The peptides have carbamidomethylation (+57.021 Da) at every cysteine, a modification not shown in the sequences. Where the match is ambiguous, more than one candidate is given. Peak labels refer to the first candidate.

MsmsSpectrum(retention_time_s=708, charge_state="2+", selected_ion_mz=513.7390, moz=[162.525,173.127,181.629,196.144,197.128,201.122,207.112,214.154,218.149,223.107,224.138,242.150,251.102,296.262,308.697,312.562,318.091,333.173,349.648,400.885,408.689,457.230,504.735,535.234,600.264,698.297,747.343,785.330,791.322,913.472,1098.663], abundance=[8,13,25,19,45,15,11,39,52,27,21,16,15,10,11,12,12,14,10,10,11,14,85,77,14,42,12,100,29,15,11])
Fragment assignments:
mz,ion
218.149,y2
333.173,y3
535.234,y5
698.297,y6
349.648,y6(2+)
785.330,y7
242.150,b2
201.122,y2-NH3
224.138,b2-H2O
791.322,b7-H2O
214.154,a2
504.735,parent-H2O(2+)
223.107,int(SY-CO)
251.102,int(SY)
318.091,int(SDD)
Sequence: QLSYSDDAK
Reliability: confident
Explained intensity: 70%; Backbone bonds with an ion: 5 of 8; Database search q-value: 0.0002; Protein match: Endoplasmic reticulum membrane protein complex subunit 10 (EMC10, Q12025); Protein positions: 22-30; Organism: Saccharomyces cerevisiae

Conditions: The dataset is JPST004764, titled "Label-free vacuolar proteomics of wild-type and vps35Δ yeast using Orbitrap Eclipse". Material from Saccharomyces cerevisiae was analysed. Sample details: strain: BY4741; material: isolated vacuoles; genotype: wild type; time: stationary phase. Proteins were proteolysed with trypsin. Instrument and fragmentation method: Orbitrap Eclipse, HCD.